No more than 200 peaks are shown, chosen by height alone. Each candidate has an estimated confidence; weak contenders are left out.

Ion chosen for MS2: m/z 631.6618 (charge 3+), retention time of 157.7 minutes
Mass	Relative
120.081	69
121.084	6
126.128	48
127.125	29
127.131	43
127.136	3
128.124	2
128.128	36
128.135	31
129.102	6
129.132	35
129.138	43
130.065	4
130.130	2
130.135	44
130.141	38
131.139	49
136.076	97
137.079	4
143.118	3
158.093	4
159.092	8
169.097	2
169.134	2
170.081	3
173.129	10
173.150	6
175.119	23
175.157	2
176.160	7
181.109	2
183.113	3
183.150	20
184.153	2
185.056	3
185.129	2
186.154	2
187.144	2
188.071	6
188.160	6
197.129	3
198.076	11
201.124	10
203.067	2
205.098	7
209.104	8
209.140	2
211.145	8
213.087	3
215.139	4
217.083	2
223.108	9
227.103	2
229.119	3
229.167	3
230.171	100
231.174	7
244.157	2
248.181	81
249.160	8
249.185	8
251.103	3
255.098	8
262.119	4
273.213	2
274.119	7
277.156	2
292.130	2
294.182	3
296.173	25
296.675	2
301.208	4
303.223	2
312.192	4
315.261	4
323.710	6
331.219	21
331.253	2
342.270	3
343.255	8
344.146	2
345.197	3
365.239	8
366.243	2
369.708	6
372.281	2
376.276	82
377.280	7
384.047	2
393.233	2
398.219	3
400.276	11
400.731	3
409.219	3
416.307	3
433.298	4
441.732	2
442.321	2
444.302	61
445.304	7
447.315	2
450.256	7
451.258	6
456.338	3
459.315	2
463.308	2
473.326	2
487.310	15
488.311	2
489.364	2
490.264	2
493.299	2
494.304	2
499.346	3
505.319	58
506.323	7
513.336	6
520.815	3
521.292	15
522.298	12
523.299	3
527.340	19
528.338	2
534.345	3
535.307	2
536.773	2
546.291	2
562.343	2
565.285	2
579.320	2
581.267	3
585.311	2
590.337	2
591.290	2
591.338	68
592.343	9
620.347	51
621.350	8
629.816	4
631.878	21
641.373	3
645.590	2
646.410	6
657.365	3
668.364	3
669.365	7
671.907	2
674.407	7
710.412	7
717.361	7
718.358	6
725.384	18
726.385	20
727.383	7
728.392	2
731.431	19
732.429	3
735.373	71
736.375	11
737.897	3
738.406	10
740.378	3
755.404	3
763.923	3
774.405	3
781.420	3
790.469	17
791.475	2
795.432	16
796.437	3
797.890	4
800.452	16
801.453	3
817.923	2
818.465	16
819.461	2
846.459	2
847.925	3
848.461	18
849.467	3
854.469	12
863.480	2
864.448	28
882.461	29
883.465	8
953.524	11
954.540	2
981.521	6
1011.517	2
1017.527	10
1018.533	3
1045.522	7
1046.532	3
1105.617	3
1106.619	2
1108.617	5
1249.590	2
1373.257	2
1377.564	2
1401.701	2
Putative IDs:
  [+229.1629]-TLM[+15.9949]FGSYLDDEK[+229.1629]: 99%
Formula: C79[13C]8H135N15[15N]2O27S
Calculated mass: 1891.9643 Da
Error: -0.4 ppm
Explained intensity: 68%
Bond coverage: 11 of 11
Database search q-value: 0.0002
Protein match: Alpha-1-acid glycoprotein 2 (ORM2, P19652)
Residues: 127-138
Residues the ladder does not order: none
Peak annotations:
- imm. F, 120.081
- imm. F isotope, 121.084
- tag reporter, 126.128
- tag reporter, 127.125
- tag reporter, 127.131
- tag reporter, 127.136
- tag reporter, 128.124
- tag reporter, 128.128
- tag reporter, 128.135
- tag reporter, 129.132
- tag reporter, 129.138
- tag reporter, 130.130
- tag reporter, 130.135
- tag reporter, 130.141
- tag reporter, 131.139
- imm. Y, 136.076
- imm. Y isotope, 137.079
- internal LD-CO, 201.124
- internal FG, 205.098
- internal SY-CO, 223.108
- internal LD, 229.119
- intact tag, 230.171
- intact tag isotope, 231.174
- y2-H2O++, 244.157
- internal YL-CO, 249.160
- internal SY, 251.103
- internal FGS-H2O, 274.119
- internal YL, 277.156
- internal FGS, 292.130
- a1+, 303.223
- b1+, 331.219
- internal LDD, 344.146
- y1+, 376.276
- y1+ isotope, 377.280
- a2+, 416.307
- b2+, 444.302
- b2+ isotope, 445.304
- y2-H2O+, 487.310
- y2-H2O+ isotope, 488.311
- y2+, 505.319
- y2+ isotope, 506.323
- b3-CH4SO+, 527.340
- b3-CH4SO+ isotope, 528.338
- b3+, 591.338
- b3+ isotope, 592.343
- y3+, 620.347
- y3+ isotope, 621.350
- b4-CH4SO+, 674.407
- a4+, 710.412
- y4-H2O+, 717.361
- y4-H2O+ isotope, 718.358
- b5-CH4SO+, 731.431
- b5-CH4SO+ isotope, 732.429
- y4+, 735.373
- y4+ isotope, 736.375
- b4+, 738.406
- b5+, 795.432
- b5+ isotope, 796.437
- b6-CH4SO+, 818.465
- b6-CH4SO+ isotope, 819.461
- y5+, 848.461
- y5+ isotope, 849.467
- a6+, 854.469
- b6-H2O+, 864.448
- b6+, 882.461
- b6+ isotope, 883.465
- b7-CH4SO+, 981.521
- y6+, 1011.517
- a7+, 1017.527
- a7+ isotope, 1018.533
- b7+, 1045.522
- b7+ isotope, 1046.532

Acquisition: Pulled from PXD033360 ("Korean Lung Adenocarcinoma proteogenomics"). Taxonomy: Homo sapiens. Recorded for this sample: material: lung tissue; clinical group: never-smoker lung adenocarcinoma without EGFR or ALK alteration; extract: tryptic peptides, high-pH reversed-phase fraction, global proteome; fraction: 24. Peptides were produced with trypsin as the protease. The instrument in this experiment was Q Exactive; ions were fragmented by HCD.